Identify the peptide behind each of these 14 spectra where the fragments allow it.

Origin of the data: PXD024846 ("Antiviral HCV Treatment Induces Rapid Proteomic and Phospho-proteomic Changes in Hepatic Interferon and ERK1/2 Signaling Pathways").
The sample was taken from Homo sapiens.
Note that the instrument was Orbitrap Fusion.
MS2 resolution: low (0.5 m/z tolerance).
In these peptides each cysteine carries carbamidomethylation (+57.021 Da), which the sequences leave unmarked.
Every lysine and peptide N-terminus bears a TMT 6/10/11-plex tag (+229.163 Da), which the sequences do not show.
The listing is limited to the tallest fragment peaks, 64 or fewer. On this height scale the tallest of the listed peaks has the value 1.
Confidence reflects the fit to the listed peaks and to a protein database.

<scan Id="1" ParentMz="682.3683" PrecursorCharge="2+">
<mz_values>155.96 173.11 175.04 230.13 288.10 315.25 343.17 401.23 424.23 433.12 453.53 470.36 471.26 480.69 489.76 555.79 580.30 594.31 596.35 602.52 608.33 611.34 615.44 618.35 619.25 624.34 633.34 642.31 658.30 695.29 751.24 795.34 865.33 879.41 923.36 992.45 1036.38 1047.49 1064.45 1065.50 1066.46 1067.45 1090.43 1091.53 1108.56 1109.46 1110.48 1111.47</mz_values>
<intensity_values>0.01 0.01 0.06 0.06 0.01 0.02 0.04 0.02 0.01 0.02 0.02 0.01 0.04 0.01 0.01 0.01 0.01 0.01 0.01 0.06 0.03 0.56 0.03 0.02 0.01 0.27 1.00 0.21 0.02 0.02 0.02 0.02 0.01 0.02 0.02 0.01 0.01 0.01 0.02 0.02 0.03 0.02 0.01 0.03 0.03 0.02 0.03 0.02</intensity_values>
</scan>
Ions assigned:
* 175.04 = y1
* 343.17 = b1
* 471.26 = b2
* 608.33 = b3
* 658.30 = y6-H3PO4
* 795.34 = y7-H3PO4
* 923.36 = y8-H3PO4
* 865.33 = b6-H3PO4
* 1091.53 = b8-H3PO4
* 315.25 = a1
* 633.34 = prec-H3PO4++
Best hit: LQHSTS[Phospho]ILR, probability 0.85 or LQHST[Phospho]SILR, probability 0.10

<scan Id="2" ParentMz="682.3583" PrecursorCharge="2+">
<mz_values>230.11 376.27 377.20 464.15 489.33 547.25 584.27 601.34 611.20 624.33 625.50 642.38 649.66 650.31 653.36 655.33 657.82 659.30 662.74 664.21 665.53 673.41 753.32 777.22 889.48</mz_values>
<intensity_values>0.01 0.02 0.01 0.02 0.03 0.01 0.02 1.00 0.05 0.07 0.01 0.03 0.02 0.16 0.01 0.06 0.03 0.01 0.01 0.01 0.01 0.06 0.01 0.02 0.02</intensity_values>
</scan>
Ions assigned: -
Best hit: no reliable match

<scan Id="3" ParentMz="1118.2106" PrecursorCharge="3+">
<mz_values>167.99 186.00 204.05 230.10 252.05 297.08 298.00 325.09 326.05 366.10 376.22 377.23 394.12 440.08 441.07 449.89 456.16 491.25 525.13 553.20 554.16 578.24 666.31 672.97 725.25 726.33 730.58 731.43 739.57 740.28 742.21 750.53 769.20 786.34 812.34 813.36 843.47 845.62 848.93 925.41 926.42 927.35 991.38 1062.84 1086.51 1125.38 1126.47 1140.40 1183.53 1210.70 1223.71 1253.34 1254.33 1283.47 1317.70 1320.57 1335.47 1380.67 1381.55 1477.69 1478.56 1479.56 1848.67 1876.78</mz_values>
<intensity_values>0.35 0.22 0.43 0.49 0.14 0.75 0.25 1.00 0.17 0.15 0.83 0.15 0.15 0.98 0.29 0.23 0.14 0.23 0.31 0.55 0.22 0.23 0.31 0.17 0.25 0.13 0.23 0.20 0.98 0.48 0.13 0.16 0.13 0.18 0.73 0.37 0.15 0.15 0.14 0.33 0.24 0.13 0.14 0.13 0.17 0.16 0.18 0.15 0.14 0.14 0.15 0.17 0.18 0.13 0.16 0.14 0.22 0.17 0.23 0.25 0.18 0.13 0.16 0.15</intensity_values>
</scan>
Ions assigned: -
Best hit: unidentified

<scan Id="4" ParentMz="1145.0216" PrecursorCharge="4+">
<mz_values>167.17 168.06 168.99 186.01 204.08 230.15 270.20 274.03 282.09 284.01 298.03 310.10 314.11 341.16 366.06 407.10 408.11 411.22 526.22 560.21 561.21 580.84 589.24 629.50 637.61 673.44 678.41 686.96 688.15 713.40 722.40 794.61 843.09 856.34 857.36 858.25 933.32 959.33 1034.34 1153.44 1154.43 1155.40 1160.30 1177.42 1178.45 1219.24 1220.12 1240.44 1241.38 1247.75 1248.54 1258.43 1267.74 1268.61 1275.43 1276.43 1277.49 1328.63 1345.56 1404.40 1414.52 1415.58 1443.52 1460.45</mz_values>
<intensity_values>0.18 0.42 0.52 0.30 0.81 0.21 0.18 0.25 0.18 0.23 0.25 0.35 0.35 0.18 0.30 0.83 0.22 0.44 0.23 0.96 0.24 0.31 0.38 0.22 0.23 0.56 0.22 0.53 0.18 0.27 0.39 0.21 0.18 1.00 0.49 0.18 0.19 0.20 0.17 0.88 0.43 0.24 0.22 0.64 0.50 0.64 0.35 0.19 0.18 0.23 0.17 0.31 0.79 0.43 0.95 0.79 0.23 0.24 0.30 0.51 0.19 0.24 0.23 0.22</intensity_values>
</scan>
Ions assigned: -
Best hit: unidentified

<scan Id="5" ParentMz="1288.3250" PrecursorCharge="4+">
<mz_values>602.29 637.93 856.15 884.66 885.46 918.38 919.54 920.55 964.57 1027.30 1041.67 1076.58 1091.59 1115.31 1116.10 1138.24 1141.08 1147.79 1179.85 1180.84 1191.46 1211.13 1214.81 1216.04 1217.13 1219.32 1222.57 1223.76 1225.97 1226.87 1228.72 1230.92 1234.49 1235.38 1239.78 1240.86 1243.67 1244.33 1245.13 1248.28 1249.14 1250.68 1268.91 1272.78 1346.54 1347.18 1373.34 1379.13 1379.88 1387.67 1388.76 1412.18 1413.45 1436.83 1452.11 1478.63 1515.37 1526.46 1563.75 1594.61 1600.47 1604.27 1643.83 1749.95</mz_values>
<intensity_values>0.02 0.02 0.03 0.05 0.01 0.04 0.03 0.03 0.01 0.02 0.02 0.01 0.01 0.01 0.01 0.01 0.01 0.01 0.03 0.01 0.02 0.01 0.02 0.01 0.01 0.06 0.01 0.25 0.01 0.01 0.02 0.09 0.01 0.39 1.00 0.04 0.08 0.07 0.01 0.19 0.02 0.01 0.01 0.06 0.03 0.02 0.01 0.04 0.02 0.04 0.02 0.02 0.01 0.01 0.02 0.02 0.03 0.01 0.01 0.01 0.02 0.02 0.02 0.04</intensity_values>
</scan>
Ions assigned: -
Best hit: no reliable match

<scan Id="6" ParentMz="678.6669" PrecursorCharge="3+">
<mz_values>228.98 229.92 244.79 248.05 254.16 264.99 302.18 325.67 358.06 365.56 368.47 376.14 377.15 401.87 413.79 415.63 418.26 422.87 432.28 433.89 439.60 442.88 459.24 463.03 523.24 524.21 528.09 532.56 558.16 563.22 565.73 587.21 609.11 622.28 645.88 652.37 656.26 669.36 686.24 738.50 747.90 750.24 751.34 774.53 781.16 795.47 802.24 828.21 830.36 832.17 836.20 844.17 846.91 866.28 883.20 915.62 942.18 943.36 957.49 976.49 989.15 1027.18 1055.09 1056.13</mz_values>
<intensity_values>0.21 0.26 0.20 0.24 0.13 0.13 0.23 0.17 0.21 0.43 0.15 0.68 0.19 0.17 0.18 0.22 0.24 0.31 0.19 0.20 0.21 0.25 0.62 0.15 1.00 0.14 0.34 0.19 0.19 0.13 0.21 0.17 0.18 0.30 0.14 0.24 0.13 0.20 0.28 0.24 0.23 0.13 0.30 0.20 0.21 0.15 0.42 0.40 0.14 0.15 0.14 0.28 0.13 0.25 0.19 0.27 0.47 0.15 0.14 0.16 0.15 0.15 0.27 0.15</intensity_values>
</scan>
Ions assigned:
* 523.24 = y2
* 622.28 = y3
* 751.34 = y4
* 866.28 = y5
* 828.21 = b5
* 942.18 = b6
* 528.09 = b7++
* 422.87 = b6-H3PO4++
* 376.14 = y1 or a2
* 645.88 = prec-H3PO4+++
* 524.21 = y2 13C
* 943.36 = b6 13C
Best hit: SSS[Phospho]QENLLDEVM[Oxidation]K, probability 0.40 or SS[Phospho]SQENLLDEVM[Oxidation]K, probability 0.35 or S[Phospho]SSQENLLDEVM[Oxidation]K, probability 0.20

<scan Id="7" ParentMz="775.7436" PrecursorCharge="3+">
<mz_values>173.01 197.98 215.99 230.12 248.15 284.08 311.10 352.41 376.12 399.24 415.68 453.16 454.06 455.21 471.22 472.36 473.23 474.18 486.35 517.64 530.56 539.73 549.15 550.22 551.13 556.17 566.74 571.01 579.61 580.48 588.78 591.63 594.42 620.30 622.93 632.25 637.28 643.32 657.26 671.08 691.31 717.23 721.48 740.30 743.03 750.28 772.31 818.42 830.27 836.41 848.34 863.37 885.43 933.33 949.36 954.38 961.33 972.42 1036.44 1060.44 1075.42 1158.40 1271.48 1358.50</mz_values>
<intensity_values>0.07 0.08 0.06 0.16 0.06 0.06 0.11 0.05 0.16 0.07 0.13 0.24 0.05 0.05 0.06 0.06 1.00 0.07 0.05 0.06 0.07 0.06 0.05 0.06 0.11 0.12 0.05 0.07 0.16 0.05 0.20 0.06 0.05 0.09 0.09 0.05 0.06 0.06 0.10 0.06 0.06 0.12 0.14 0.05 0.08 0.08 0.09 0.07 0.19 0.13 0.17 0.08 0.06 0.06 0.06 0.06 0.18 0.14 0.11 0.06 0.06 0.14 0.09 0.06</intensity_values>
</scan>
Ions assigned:
* 376.12 = y1
* 473.23 = y2
* 620.30 = y3
* 311.10 = y3++
* 721.48 = y4
* 836.41 = y5
* 949.36 = y6
* 1036.44 = y7
* 551.13 = b3
* 848.34 = b6
* 961.33 = b7
* 1075.42 = b8
* 588.78 = b9++
* 818.42 = y5-H2O
* 453.16 = b3-H3PO4
* 550.22 = b4-H3PO4
* 637.28 = b5-H3PO4
* 717.23 = b5-H2O
* 750.28 = b6-H3PO4
* 830.27 = b6-H2O
* 863.37 = b7-H3PO4
* 1158.40 = b9-H2O
* 539.73 = b9-H3PO4++
* 579.61 = b9-H2O++
* 1271.48 = b10-H2O
* 454.06 = b3-H3PO4 13C
* 474.18 = y2 13C
Best hit: GPS[Phospho]PSLLNTISLDTM[Oxidation]PK, probability 0.95 or GPSPS[Phospho]LLNTISLDTM[Oxidation]PK, probability 0.05

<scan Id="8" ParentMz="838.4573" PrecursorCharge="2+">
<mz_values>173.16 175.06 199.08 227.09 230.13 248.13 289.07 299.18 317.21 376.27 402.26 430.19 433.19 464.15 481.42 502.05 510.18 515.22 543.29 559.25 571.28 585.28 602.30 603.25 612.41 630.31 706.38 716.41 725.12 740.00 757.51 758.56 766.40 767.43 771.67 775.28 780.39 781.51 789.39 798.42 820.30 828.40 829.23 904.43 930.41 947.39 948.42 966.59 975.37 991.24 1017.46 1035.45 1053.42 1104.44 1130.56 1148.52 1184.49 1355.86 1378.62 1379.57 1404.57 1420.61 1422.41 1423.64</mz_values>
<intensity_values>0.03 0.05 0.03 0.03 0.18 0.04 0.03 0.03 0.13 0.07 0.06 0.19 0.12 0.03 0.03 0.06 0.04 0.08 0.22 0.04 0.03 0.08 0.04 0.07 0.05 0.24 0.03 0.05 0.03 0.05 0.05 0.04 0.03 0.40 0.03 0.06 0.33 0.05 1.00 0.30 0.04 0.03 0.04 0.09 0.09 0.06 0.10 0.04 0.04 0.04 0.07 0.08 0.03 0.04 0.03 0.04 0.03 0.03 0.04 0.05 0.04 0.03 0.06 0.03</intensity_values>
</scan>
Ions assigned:
* 376.27 = y1
* 433.19 = y2
* 317.21 = b1
* 430.19 = b2
* 543.29 = b3
* 630.31 = b4
* 828.40 = b6
* 975.37 = b7
* 603.25 = y4-H3PO4
* 948.42 = y7-H3PO4
* 1035.45 = y8-H3PO4
* 1148.52 = y9-H3PO4
* 612.41 = b4-H2O
* 289.07 = a1
* 402.26 = a2
* 515.22 = a3
* 602.30 = a4
* 789.39 = prec-H3PO4++
Best hit: SLLSPTFTS[Phospho]GK, probability 0.85 or SLLSPTFT[Phospho]SGK, probability 0.15

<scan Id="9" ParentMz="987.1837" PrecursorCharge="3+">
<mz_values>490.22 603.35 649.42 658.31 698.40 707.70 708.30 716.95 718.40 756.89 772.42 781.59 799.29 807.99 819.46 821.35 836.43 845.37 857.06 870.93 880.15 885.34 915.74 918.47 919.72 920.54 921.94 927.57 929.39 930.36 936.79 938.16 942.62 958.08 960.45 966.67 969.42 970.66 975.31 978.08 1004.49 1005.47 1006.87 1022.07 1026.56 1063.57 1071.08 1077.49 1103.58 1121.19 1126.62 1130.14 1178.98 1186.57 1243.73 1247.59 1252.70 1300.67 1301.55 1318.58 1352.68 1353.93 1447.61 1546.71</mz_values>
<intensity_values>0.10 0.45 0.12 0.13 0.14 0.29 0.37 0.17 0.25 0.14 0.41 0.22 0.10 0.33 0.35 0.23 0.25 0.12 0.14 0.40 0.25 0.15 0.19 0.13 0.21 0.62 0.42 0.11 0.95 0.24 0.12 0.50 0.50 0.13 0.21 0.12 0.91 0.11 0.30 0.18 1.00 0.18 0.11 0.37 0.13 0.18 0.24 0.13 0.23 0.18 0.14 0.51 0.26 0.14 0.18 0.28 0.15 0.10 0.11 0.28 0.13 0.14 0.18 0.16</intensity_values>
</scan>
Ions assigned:
* 490.22 = y2
* 603.35 = y3
* 718.40 = y4
* 819.46 = y5
* 1004.49 = y7
* 1103.58 = y8
* 1247.59 = y10
* 1318.58 = y11
* 1447.61 = y12
* 1546.71 = y13
* 978.08 = y16++
* 1126.62 = y19++
* 708.30 = b4
* 918.47 = b6
* 756.89 = b11++
* 821.35 = b12++
* 857.06 = b13++
* 885.34 = b14++
* 1006.87 = b17++
* 1071.08 = b18++
* 1178.98 = b20++
* 1252.70 = y22-H3PO4++
* 658.31 = b10-H3PO4++
* 772.42 = b12-H3PO4++
* 807.99 = b13-H3PO4++
* 836.43 = b14-H3PO4++
* 880.15 = b15-H3PO4++
* 958.08 = b17-H3PO4++
* 1130.14 = b20-H3PO4++
* 1186.57 = b21-H3PO4++
* 1243.73 = b22-H3PO4++
* 929.39 = b15++ or b16-H3PO4++
* 1300.67 = b9 or y11-H2O
Best hit: QGHRPLSQS[Phospho]IVEAGSVGQTDLNK, probability 0.70 or QGHRPLS[Phospho]QSIVEAGSVGQTDLNK, probability 0.30

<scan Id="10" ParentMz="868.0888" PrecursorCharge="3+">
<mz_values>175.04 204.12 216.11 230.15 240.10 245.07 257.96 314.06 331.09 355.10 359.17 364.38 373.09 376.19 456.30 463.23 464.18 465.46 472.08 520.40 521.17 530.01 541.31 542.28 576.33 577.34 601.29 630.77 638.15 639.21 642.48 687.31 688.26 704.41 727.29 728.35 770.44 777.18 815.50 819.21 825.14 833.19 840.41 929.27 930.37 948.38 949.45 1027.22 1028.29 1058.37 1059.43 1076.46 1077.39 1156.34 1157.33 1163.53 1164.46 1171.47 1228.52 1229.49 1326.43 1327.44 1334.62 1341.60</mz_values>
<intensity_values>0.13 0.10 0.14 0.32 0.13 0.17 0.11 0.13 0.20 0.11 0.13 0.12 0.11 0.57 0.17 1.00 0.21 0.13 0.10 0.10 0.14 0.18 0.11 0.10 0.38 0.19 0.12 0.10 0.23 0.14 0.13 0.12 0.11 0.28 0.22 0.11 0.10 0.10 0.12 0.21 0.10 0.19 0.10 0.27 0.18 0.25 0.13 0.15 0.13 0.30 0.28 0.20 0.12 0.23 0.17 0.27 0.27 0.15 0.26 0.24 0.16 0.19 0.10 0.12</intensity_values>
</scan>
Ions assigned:
* 376.19 = y1
* 463.23 = y2
* 576.33 = y3
* 704.41 = y4
* 948.38 = y6
* 1076.46 = y7
* 1163.53 = y8
* 359.17 = b1
* 472.08 = b2
* 825.14 = b5
* 1027.22 = b7
* 1156.34 = b8
* 1326.43 = b10
* 687.31 = y4-NH3
* 541.31 = b3-H3PO4
* 727.29 = b5-H3PO4
* 929.27 = b7-H3PO4
* 1058.37 = b8-H3PO4
* 1171.47 = b9-H3PO4
* 1228.52 = b10-H3PO4
* 1341.60 = b11-H3PO4
* 331.09 = a1
* 464.18 = y2 13C
* 577.34 = y3 13C
* 728.35 = b5-H3PO4 13C
* 930.37 = b7-H3PO4 13C
* 949.45 = y6 13C
* 1077.39 = y7 13C
* 1157.33 = b8 13C
* 1229.49 = b10-H3PO4 13C
Best hit: ELS[Phospho]GESDELGISQDEQLSK, probability 0.90 or ELSGES[Phospho]DELGISQDEQLSK, probability 0.10

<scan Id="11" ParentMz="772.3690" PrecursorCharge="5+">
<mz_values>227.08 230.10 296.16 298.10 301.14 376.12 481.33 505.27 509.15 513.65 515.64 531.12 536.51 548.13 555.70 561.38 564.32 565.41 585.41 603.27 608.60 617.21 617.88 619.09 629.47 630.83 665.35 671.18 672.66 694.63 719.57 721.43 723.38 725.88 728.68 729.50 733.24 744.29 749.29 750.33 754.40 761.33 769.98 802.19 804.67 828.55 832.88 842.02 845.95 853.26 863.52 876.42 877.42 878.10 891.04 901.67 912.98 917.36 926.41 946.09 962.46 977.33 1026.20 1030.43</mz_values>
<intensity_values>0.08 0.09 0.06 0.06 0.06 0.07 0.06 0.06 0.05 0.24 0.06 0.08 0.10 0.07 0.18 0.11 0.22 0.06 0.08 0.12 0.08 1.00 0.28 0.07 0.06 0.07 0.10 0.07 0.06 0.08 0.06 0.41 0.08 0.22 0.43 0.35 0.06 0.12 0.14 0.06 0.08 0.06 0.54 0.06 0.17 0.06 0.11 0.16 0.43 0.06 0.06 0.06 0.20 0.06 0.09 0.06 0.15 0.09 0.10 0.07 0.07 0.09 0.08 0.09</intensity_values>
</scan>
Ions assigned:
* 505.27 = y2
* 665.35 = y3
* 917.36 = y5
* 1030.43 = y6
* 629.47 = y8++
* 721.43 = y10++
* 769.98 = y11++
* 876.42 = b6
* 617.21 = b7++
* 694.63 = b9++
* 891.04 = b12++
* 926.41 = b13++
* 804.67 = y12-H3PO4++
* 728.68 = b10-H3PO4++
* 842.02 = b12-H3PO4++
* 877.42 = b13-H3PO4++
* 912.98 = b14-H3PO4++
Best hit: STLESEKPGS[Phospho]PEAAETS[Phospho]PPSNIIDHCEK, probability 0.90

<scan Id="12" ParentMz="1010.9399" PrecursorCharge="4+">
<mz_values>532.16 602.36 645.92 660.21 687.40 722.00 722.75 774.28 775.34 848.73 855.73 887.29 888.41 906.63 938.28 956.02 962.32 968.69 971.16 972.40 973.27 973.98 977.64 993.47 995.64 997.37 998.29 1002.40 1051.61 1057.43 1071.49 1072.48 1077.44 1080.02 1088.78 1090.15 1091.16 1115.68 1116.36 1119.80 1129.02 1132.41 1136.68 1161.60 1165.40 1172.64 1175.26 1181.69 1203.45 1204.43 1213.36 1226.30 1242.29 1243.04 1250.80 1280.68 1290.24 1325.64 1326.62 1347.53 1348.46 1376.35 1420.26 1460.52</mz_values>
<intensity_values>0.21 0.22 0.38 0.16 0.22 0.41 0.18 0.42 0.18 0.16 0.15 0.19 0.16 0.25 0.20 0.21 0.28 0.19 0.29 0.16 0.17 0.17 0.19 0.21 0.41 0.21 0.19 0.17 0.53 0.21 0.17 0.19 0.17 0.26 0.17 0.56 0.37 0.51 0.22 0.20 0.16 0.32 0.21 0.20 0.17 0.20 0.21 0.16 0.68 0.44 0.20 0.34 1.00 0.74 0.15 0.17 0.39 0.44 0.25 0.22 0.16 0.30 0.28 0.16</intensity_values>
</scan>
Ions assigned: -
Best hit: no confident match

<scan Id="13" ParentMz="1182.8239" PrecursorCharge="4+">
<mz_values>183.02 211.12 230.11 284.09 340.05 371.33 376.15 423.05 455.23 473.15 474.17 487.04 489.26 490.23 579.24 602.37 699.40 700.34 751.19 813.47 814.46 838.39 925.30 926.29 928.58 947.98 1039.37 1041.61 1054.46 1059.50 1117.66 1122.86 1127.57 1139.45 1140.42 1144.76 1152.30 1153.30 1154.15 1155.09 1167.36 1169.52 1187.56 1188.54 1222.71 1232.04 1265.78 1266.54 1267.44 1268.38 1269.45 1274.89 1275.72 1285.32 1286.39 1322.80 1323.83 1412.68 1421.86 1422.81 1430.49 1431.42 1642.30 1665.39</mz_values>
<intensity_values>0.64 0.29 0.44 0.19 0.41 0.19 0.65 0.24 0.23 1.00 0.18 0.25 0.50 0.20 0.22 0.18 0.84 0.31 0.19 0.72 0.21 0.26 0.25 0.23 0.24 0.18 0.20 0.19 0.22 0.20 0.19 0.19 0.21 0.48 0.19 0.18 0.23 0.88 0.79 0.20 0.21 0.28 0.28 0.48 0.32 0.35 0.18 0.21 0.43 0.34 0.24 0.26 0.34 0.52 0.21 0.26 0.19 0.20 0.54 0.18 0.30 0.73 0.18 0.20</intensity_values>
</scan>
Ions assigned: -
Best hit: unidentified

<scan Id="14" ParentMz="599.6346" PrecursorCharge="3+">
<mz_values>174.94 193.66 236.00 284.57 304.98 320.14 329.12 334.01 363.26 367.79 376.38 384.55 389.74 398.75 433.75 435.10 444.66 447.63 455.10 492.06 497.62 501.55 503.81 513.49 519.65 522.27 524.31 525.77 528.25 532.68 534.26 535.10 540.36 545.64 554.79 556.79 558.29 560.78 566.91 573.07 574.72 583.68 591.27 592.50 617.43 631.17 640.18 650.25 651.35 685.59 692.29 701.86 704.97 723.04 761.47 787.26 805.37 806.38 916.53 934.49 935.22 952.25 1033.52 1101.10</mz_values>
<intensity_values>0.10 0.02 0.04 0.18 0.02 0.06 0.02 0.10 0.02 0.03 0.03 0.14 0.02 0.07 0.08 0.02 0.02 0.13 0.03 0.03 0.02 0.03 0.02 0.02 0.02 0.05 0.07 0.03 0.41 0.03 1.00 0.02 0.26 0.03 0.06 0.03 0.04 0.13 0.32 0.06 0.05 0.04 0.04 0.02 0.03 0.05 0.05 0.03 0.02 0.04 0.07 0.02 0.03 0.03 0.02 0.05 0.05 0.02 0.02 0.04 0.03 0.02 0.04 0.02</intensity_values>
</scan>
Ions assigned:
* 174.94 = y1
* 522.27 = y4
* 447.63 = b5++
* 554.79 = b7++
* 591.27 = y5-H3PO4
* 692.29 = y6-H3PO4
* 805.37 = y7-H3PO4
* 934.49 = y8-H3PO4
* 1033.52 = y9-H3PO4
* 284.57 = b3-H3PO4++
* 398.75 = b5-H3PO4++
* 334.01 = b3++ or b4-H3PO4++
* 806.38 = y7-H3PO4 13C
Best hit: RLS[Phospho]VELTS[Phospho]SLFR, probability 0.80 or RLS[Phospho]VELTSS[Phospho]LFR, probability 0.10 or RLS[Phospho]VELT[Phospho]SSLFR, probability 0.05